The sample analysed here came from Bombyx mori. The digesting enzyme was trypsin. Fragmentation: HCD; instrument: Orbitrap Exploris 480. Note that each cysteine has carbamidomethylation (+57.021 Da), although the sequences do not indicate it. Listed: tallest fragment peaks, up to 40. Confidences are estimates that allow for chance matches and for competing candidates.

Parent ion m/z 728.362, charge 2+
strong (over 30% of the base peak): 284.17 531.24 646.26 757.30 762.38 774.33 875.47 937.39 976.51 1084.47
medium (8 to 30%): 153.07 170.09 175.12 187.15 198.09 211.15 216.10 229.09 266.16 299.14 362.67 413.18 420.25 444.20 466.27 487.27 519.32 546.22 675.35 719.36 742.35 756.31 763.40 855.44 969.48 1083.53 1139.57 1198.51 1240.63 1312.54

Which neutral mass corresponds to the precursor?
1454.709 Da, calculated as (m/z − 1.00728) × 2.

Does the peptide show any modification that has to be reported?
No reportable modification.

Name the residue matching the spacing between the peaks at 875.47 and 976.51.
Spacing 101.04 -> threonine (T), residue mass 101.05.

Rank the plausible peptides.
QSTYTLSSTPGSAR
Match probability: 99%

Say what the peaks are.
y8 = 762.38, y9 = 875.47, y10 = 976.51, b2 = 216.10, y5 = 487.27, y7 = 675.35, y1 = 175.12, y11 = 1139.57, b2-H2O = 198.09, y12 = 1240.63, parent-H2O++ = 719.36, b3-H2O = 299.14